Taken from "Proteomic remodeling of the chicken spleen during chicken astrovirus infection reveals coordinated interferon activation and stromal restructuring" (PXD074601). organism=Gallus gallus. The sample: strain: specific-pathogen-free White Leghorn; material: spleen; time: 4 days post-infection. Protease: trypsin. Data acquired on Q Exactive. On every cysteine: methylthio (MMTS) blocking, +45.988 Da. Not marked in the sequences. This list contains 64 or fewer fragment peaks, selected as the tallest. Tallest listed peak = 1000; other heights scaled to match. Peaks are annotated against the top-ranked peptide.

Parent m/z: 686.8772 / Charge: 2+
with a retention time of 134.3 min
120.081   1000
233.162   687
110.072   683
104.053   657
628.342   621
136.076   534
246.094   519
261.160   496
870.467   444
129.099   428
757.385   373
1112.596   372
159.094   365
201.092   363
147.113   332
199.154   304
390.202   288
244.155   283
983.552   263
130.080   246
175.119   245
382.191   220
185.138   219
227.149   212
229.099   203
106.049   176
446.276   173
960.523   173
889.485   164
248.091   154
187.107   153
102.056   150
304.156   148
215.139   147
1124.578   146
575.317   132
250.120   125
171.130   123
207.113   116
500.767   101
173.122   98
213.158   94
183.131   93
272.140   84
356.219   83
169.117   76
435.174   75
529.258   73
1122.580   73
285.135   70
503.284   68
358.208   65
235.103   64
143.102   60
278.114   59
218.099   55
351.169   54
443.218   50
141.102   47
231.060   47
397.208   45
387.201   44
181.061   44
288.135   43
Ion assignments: y1 +R at 175.119, y5 at 628.342, y6 +E at 757.385, y7 +L at 870.467, y8 +L at 983.552, y9 +E at 1112.596, b2 +FL at 261.160, b3 +E at 390.202, b4 +L at 503.284, a2 at 233.162, internal LEL at 356.219, imm. E at 102.056, imm. F at 120.081
Ranking:
1. FLELLEPLNER: 99%
Modified residues: none
Molecular formula: C63H101N15O19
Explained intensity: 36%
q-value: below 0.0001
From protein: Spectrin beta chain (SPTBN1, A0A1D5PJY1)
Taxon: Gallus gallus
Precursor neutral mass: 1371.740 Da
Residues whose order the peaks leave open: F1-L2, P7-E10